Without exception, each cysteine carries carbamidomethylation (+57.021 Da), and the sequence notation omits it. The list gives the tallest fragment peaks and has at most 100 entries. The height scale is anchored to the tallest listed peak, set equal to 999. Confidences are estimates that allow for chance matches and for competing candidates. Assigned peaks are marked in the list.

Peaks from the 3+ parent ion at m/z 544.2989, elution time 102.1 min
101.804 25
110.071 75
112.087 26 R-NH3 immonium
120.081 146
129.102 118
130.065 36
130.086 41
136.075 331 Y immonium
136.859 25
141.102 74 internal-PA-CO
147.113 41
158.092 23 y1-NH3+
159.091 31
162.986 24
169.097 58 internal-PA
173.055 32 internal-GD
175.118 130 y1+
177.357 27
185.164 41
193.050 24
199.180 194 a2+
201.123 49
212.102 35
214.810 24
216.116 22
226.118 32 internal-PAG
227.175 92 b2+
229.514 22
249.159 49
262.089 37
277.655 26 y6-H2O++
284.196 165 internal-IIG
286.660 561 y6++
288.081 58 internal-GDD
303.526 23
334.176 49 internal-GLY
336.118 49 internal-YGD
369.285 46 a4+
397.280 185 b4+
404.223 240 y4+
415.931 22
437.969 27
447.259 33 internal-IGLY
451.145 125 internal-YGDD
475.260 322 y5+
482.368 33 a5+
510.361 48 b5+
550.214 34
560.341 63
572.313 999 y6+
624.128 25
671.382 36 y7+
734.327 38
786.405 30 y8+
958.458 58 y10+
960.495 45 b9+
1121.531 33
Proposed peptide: IIIGLYGDDVPAGTAR
Certainty: 98%
Modifications: none | Elemental formula: C73H119N19O23 | Calculated mass: 1629.8726 Da | Intensity explained: 78% | Cleavages seen: 10 of 15 | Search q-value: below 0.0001 | Neutral mass: 1629.875 Da | Order taken from the database: I3-G4, G7-D8, G13-A15

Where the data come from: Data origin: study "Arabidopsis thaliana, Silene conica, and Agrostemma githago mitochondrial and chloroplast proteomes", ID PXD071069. Conditions of this sample: organism: Arabidopsis thaliana; strain: Col-0; material: purified chloroplasts from rosette leaves; time: about 9 weeks after sowing; medium: potting mix, short day (10 h light); extract: PreOmics iST lysis, S-trap tryptic digest. Proteins were proteolysed with trypsin. Precursors were fragmented using HCD; instrument: Q Exactive HF.